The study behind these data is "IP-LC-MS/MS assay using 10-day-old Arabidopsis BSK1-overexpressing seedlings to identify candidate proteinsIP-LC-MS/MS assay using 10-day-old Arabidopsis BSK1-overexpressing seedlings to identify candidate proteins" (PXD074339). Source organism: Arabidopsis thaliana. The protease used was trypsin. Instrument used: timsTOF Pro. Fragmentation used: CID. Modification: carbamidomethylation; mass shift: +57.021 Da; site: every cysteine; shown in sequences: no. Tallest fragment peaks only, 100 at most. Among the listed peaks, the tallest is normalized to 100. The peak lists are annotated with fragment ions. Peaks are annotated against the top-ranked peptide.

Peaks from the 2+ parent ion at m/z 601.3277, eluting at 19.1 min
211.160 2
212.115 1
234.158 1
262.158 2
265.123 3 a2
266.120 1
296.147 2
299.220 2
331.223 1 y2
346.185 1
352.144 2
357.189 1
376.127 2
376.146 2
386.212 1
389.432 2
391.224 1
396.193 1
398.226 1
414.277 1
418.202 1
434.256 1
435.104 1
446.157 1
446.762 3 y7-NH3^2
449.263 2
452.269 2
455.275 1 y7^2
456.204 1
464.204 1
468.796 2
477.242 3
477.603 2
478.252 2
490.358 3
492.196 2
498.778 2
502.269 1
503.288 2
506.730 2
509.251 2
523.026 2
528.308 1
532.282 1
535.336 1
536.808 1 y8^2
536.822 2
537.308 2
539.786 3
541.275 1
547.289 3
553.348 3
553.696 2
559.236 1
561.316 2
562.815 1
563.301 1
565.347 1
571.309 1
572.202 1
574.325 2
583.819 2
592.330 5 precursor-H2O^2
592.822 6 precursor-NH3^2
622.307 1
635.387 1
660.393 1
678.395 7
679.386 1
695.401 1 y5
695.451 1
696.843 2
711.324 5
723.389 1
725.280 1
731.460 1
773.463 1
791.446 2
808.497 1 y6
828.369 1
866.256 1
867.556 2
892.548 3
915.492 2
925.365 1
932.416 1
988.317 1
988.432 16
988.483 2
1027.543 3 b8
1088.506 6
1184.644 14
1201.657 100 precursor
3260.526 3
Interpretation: EYTINLHRR [90%]
Modified residues: none
Chemical formula: C52H84N18O15
Precursor mass error: +3.7 ppm
Bond coverage: 6 of 8
Order not shown by the fragments: N5-H7